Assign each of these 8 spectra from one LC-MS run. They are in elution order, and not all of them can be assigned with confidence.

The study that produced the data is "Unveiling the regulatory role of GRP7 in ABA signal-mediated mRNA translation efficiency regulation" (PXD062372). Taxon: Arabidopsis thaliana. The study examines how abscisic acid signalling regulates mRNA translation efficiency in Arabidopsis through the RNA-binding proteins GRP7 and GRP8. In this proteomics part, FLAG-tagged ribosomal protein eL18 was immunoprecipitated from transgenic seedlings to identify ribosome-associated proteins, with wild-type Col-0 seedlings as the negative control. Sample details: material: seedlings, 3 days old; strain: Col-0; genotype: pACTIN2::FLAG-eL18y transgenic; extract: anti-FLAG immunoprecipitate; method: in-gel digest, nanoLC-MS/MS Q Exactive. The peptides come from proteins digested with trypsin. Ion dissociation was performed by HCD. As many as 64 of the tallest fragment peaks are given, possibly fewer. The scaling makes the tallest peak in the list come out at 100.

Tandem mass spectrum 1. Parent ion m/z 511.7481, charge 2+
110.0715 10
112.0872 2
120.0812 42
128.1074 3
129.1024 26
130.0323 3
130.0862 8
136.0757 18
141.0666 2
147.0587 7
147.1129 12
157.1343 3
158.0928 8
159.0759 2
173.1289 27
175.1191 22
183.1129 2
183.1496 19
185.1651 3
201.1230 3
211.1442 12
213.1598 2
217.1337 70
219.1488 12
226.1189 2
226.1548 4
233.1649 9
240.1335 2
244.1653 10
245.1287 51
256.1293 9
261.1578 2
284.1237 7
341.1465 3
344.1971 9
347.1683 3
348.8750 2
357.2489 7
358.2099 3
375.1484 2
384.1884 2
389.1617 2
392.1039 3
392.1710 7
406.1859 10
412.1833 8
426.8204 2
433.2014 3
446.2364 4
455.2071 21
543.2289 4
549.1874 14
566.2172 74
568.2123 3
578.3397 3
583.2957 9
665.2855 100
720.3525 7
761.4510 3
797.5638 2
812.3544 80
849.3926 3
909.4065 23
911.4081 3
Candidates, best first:
1. IPFVC[+57.0215]GC[+71.0371]R: more likely than not, 75%
Ions assigned:
110.0715 10 ?
112.0872 2 immonium R-NH3
120.0812 42 immonium F
128.1074 3 ?
129.1024 26 ?
130.0323 3 ?
130.0862 8 ?
136.0757 18 ?
141.0666 2 ?
147.0587 7 ?
147.1129 12 ?
157.1343 3 ?
158.0928 8 y1-NH3
159.0759 2 ?
173.1289 27 ?
175.1191 22 y1
183.1129 2 ?
183.1496 19 a2
185.1651 3 ?
201.1230 3 ?
211.1442 12 b2
213.1598 2 ?
217.1337 70 internal PF-CO
219.1488 12 ?
226.1189 2 ?
226.1548 4 ?
233.1649 9 ?
240.1335 2 ?
244.1653 10 ?
245.1287 51 internal PF
256.1293 9 ?
261.1578 2 ?
284.1237 7 ?
341.1465 3 ?
344.1971 9 internal PFV
347.1683 3 ?
348.8750 2 ?
357.2489 7 ?
358.2099 3 b3
375.1484 2 ?
384.1884 2 ?
389.1617 2 y3-NH3
392.1039 3 internal C[+57.0215]GC[+71.0371]
392.1710 7 ?
406.1859 10 y3
412.1833 8 ?
426.8204 2 ?
433.2014 3 ?
446.2364 4 ?
455.2071 21 y7++
543.2289 4 ?
549.1874 14 y4-NH3
566.2172 74 y4
568.2123 3 ?
578.3397 3 ?
583.2957 9 ?
665.2855 100 y5
720.3525 7 ?
761.4510 3 ?
797.5638 2 ?
812.3544 80 y6
849.3926 3 ?
909.4065 23 y7
911.4081 3 ?

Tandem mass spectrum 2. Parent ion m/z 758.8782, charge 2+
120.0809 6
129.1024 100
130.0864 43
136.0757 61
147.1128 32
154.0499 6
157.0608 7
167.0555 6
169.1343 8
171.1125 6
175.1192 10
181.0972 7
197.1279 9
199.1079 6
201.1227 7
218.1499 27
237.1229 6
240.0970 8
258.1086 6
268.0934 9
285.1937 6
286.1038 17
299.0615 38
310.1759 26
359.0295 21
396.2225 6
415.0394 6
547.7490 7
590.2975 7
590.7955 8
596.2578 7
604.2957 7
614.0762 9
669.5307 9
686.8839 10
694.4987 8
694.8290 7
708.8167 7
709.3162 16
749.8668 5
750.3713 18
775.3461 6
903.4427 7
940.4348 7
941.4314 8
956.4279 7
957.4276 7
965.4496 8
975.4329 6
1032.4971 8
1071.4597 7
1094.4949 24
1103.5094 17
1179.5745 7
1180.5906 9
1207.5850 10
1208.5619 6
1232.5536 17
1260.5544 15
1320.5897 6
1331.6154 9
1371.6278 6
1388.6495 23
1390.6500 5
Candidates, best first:
1. KGVEAESIEELYK, carrying a sodium ion in place of a proton (+21.982 Da) at an undetermined site: highly likely, 90%
Ions assigned:
120.0809 6 ?
129.1024 100 y1-H2O
130.0864 43 y1-NH3
136.0757 61 immonium Y
147.1128 32 y1
154.0499 6 ?
157.0608 7 ?
167.0555 6 ?
169.1343 8 ?
171.1125 6 ?
175.1192 10 ?
181.0972 7 ?
197.1279 9 ?
199.1079 6 ?
201.1227 7 internal SI
218.1499 27 ?
237.1229 6 ?
240.0970 8 ?
258.1086 6 ?
268.0934 9 ?
285.1937 6 b3
286.1038 17 ?
299.0615 38 ?
310.1759 26 y2
359.0295 21 ?
396.2225 6 b4-H2O
415.0394 6 ?
547.7490 7 b10++
590.2975 7 ?
590.7955 8 ?
596.2578 7 ?
604.2957 7 b11++
614.0762 9 ?
669.5307 9 ?
686.8839 10 ?
694.4987 8 ?
694.8290 7 y12++
708.8167 7 ?
709.3162 16 ?
749.8668 5 prec-H2O++
750.3713 18 prec-NH3++
775.3461 6 ?
903.4427 7 y7
940.4348 7 ?
941.4314 8 ?
956.4279 7 ?
957.4276 7 ?
965.4496 8 b9
975.4329 6 ?
1032.4971 8 y8
1071.4597 7 ?
1094.4949 24 b10
1103.5094 17 y9
1179.5745 7 ?
1180.5906 9 ?
1207.5850 10 b11
1208.5619 6 ?
1232.5536 17 y10
1260.5544 15 ?
1320.5897 6 ?
1331.6154 9 y11
1371.6278 6 y12-NH3
1388.6495 23 y12
1390.6500 5 ?

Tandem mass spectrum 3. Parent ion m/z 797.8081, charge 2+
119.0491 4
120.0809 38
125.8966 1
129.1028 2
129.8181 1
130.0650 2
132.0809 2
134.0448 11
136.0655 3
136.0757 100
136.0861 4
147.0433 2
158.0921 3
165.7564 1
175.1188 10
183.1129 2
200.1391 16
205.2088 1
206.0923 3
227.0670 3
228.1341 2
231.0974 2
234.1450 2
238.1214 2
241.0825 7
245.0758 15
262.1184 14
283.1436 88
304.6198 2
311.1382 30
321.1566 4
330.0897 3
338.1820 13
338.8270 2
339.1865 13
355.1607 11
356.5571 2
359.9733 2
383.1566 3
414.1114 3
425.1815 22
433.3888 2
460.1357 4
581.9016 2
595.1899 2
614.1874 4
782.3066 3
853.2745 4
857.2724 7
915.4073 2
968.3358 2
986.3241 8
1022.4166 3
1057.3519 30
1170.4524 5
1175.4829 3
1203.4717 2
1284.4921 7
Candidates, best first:
1. YFNIAENEAEEED with a sodium ion in place of a proton (+21.982 Da); the site is not settled: highly likely, 90%
Protein: Large ribosomal subunit protein eL22y (RPL22C, Q9FE58)
Ions assigned:
119.0491 4 ?
120.0809 38 immonium F
125.8966 1 ?
129.1028 2 ?
129.8181 1 ?
130.0650 2 ?
132.0809 2 ?
134.0448 11 y1
136.0655 3 ?
136.0757 100 immonium Y
136.0861 4 ?
147.0433 2 ?
158.0921 3 ?
165.7564 1 ?
175.1188 10 ?
183.1129 2 ?
200.1391 16 internal NI-CO
205.2088 1 ?
206.0923 3 ?
227.0670 3 ?
228.1341 2 internal NI
231.0974 2 ?
234.1450 2 ?
238.1214 2 ?
241.0825 7 ?
245.0758 15 y2-H2O
262.1184 14 internal FN
283.1436 88 a2
304.6198 2 ?
311.1382 30 b2
321.1566 4 ?
330.0897 3 ?
338.1820 13 ?
338.8270 2 ?
339.1865 13 ?
355.1607 11 ?
356.5571 2 ?
359.9733 2 ?
383.1566 3 ?
414.1114 3 y3
425.1815 22 b3
433.3888 2 ?
460.1357 4 ?
581.9016 2 ?
595.1899 2 ?
614.1874 4 y5
782.3066 3 ?
853.2745 4 ?
857.2724 7 y7
915.4073 2 ?
968.3358 2 ?
986.3241 8 y8
1022.4166 3 ?
1057.3519 30 y9
1170.4524 5 y10
1175.4829 3 ?
1203.4717 2 ?
1284.4921 7 y11

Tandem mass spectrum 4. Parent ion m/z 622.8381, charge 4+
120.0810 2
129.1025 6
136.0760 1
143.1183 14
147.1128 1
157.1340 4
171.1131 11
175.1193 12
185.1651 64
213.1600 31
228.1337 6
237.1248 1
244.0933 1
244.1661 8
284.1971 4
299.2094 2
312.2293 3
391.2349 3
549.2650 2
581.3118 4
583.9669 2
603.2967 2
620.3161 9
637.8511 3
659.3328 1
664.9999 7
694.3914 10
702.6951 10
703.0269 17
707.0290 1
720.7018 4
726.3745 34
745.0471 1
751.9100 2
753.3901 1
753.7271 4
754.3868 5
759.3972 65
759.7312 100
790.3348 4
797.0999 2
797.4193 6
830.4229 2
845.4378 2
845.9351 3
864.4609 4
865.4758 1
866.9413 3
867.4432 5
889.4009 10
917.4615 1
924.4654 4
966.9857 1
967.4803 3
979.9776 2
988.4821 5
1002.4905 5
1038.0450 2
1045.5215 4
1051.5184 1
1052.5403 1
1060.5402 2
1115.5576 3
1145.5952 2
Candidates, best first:
1. VIVAIENPQDIIVQSARPYGQR + a sodium ion in place of a proton (+21.982 Da) (site open): highly likely, 90%
Ions assigned:
120.0810 2 ?
129.1025 6 ?
136.0760 1 immonium Y
143.1183 14 internal VA-CO
147.1128 1 ?
157.1340 4 ?
171.1131 11 internal VA
175.1193 12 y1
185.1651 64 a2
213.1600 31 b2
228.1337 6 internal VQ
237.1248 1 ?
244.0933 1 internal QD
244.1661 8 ?
284.1971 4 internal IVA
299.2094 2 ?
312.2293 3 b3
391.2349 3 ?
549.2650 2 ?
581.3118 4 y10++
583.9669 2 ?
603.2967 2 y5-NH3
620.3161 9 y5
637.8511 3 y11++
659.3328 1 ?
664.9999 7 y17+++
694.3914 10 y12++
702.6951 10 y18+++
703.0269 17 y18+++ iso1
707.0290 1 ?
720.7018 4 ?
726.3745 34 y19+++
745.0471 1 ?
751.9100 2 y13++
753.3901 1 ?
753.7271 4 ?
754.3868 5 ?
759.3972 65 y20+++
759.7312 100 y20+++ iso1
790.3348 4 ?
797.0999 2 y21+++
797.4193 6 ?
830.4229 2 y7-NH3
845.4378 2 ?
845.9351 3 ?
864.4609 4 y15++
865.4758 1 ?
866.9413 3 ?
867.4432 5 ?
889.4009 10 ?
917.4615 1 y8-NH3
924.4654 4 ?
966.9857 1 ?
967.4803 3 ?
979.9776 2 ?
988.4821 5 y17-NH3++
1002.4905 5 ?
1038.0450 2 ?
1045.5215 4 y9-NH3
1051.5184 1 ?
1052.5403 1 ?
1060.5402 2 ?
1115.5576 3 ?
1145.5952 2 ?

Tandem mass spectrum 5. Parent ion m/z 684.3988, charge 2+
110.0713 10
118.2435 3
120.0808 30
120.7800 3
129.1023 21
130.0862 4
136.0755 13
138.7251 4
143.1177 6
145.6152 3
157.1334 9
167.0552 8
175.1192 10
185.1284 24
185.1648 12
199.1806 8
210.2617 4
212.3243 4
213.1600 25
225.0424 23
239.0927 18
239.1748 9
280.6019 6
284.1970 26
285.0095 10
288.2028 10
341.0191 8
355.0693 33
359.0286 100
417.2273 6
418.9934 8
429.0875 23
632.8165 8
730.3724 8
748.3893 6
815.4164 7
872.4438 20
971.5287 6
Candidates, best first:
1. IAVLVGTIT[-18.0106]DDLR: less likely, 25%
2. IAVLVGT[-18.0106]ITDDLR: less likely, 25%
3. IAVLVGTITD[-18.0106]DLR: less likely, 20%
4. IAVLVGTITDD[-18.0106]LR: less likely, 20%
The site of the modification is ambiguous.
Ions assigned, taking the likeliest candidate:
110.0713 10 ?
118.2435 3 ?
120.0808 30 ?
120.7800 3 ?
129.1023 21 ?
130.0862 4 ?
136.0755 13 ?
138.7251 4 ?
143.1177 6 ?
145.6152 3 ?
157.1334 9 a2
167.0552 8 ?
175.1192 10 y1
185.1284 24 b2
185.1648 12 ?
199.1806 8 ?
210.2617 4 ?
212.3243 4 ?
213.1600 25 ?
225.0424 23 ?
239.0927 18 ?
239.1748 9 ?
280.6019 6 ?
284.1970 26 b3
285.0095 10 ?
288.2028 10 y2
341.0191 8 ?
355.0693 33 ?
359.0286 100 ?
417.2273 6 ?
418.9934 8 ?
429.0875 23 ?
632.8165 8 ?
730.3724 8 ?
748.3893 6 ?
815.4164 7 ?
872.4438 20 y8
971.5287 6 ?

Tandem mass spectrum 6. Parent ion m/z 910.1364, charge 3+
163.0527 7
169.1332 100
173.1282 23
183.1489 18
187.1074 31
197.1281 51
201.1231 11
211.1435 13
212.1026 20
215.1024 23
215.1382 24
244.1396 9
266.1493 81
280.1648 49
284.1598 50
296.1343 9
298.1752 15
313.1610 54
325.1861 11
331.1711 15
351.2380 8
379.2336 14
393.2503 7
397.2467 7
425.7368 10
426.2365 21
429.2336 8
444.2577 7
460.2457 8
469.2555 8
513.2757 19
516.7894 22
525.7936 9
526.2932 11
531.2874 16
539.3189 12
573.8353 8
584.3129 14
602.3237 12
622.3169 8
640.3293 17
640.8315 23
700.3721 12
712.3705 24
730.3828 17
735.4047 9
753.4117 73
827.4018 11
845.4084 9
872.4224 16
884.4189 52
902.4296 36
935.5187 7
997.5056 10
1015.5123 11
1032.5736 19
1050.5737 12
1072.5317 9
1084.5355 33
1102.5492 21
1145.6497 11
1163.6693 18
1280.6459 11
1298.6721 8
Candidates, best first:
1. T[-18.0106]IITGSRNVVDGSTTFHSATVAAVGER: less likely, 15%
2. TIIT[-18.0106]GSRNVVDGSTTFHSATVAAVGER: less likely, 10%
The site of the modification is ambiguous.
Ions assigned, taking the likeliest candidate:
163.0527 7 ?
169.1332 100 a2
173.1282 23 ?
183.1489 18 ?
187.1074 31 ?
197.1281 51 b2
201.1231 11 ?
211.1435 13 ?
212.1026 20 ?
215.1024 23 ?
215.1382 24 ?
244.1396 9 ?
266.1493 81 y5++
280.1648 49 ?
284.1598 50 ?
296.1343 9 internal HSA
298.1752 15 ?
313.1610 54 ?
325.1861 11 ?
331.1711 15 ?
351.2380 8 ?
379.2336 14 ?
393.2503 7 b4-H2O
397.2467 7 ?
425.7368 10 ?
426.2365 21 ?
429.2336 8 ?
444.2577 7 ?
460.2457 8 y4
469.2555 8 ?
513.2757 19 y5-H2O
516.7894 22 ?
525.7936 9 ?
526.2932 11 ?
531.2874 16 y5
539.3189 12 ?
573.8353 8 ?
584.3129 14 y6-H2O
602.3237 12 y6
622.3169 8 ?
640.3293 17 ?
640.8315 23 ?
700.3721 12 ?
712.3705 24 ?
730.3828 17 ?
735.4047 9 ?
753.4117 73 ?
827.4018 11 ?
845.4084 9 ?
872.4224 16 ?
884.4189 52 ?
902.4296 36 ?
935.5187 7 ?
997.5056 10 ?
1015.5123 11 ?
1032.5736 19 ?
1050.5737 12 ?
1072.5317 9 ?
1084.5355 33 ?
1102.5492 21 ?
1145.6497 11 ?
1163.6693 18 ?
1280.6459 11 ?
1298.6721 8 ?

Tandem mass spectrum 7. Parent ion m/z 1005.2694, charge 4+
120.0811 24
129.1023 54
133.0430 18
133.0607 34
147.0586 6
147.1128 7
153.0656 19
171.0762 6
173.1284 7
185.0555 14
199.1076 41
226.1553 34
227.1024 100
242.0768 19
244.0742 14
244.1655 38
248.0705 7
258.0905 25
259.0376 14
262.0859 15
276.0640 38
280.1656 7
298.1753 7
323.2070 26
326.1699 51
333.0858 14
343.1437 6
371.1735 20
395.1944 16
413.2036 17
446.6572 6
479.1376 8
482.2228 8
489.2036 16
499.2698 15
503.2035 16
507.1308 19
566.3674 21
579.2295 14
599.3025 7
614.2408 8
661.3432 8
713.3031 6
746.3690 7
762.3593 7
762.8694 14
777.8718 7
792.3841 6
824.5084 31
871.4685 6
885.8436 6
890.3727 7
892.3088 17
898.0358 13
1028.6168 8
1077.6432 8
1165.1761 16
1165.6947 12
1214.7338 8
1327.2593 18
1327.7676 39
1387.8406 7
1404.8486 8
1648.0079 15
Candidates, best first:
1. DC[+57.0215]GC[+71.0371]KPC[+57.0215]IC[+57.0215]TVPEVSSVFIFPPKPKDVLTITLTPK: about even, 40%
Ions assigned:
120.0811 24 immonium F
129.1023 54 y1-H2O
133.0430 18 immonium C(cam)
133.0607 34 ?
147.0586 6 ?
147.1128 7 y1
153.0656 19 ?
171.0762 6 ?
173.1284 7 ?
185.0555 14 ?
199.1076 41 ?
226.1553 34 y2-H2O
227.1024 100 ?
242.0768 19 ?
244.0742 14 ?
244.1655 38 y2
248.0705 7 a2
258.0905 25 ?
259.0376 14 ?
262.0859 15 ?
276.0640 38 b2
280.1656 7 internal TVP-H2O
298.1753 7 internal TVP
323.2070 26 internal PPK
326.1699 51 internal VPE
333.0858 14 b3
343.1437 6 ?
371.1735 20 internal PC[+57.0215]I
395.1944 16 ?
413.2036 17 internal PEVS
446.6572 6 b7++
479.1376 8 a4
482.2228 8 ?
489.2036 16 ?
499.2698 15 internal KPC[+57.0215]I
503.2035 16 b8++
507.1308 19 b4
566.3674 21 ?
579.2295 14 ?
599.3025 7 internal PEVSSV
614.2408 8 ?
661.3432 8 ?
713.3031 6 ?
746.3690 7 ?
762.3593 7 ?
762.8694 14 ?
777.8718 7 ?
792.3841 6 ?
824.5084 31 y15++
871.4685 6 ?
885.8436 6 ?
890.3727 7 ?
892.3088 17 b7
898.0358 13 y16++
1028.6168 8 ?
1077.6432 8 y19++
1165.1761 16 ?
1165.6947 12 ?
1214.7338 8 ?
1327.2593 18 y24++
1327.7676 39 y24++ iso1
1387.8406 7 ?
1404.8486 8 ?
1648.0079 15 y15

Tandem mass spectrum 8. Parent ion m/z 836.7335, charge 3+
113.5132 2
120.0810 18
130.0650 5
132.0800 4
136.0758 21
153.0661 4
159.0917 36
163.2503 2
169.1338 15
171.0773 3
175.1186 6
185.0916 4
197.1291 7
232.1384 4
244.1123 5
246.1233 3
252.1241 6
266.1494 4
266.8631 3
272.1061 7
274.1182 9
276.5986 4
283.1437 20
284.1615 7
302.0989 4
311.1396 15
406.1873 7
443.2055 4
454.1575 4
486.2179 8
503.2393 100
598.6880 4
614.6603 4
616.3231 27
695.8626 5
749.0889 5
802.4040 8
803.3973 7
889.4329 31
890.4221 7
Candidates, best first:
1. YFSPVYLFDEGSTISWIPC[+71.0371]GR: about even, 40%
Ions assigned:
113.5132 2 ?
120.0810 18 immonium F
130.0650 5 ?
132.0800 4 ?
136.0758 21 immonium Y
153.0661 4 ?
159.0917 36 immonium W
163.2503 2 ?
169.1338 15 internal PV-CO
171.0773 3 ?
175.1186 6 y1
185.0916 4 internal SP
197.1291 7 internal PV
232.1384 4 y2
244.1123 5 internal PC[+71.0371]-CO
246.1233 3 internal SW-CO
252.1241 6 y4++
266.1494 4 internal SPV-H2O
266.8631 3 ?
272.1061 7 internal PC[+71.0371]
274.1182 9 internal SW
276.5986 4 ?
283.1437 20 a2
284.1615 7 internal SPV
302.0989 4 internal DEG
311.1396 15 b2
406.1873 7 y3
443.2055 4 ?
454.1575 4 ?
486.2179 8 y4-NH3
503.2393 100 y4
598.6880 4 ?
614.6603 4 ?
616.3231 27 y5
695.8626 5 ?
749.0889 5 ?
802.4040 8 y6
803.3973 7 ?
889.4329 31 y7
890.4221 7 ?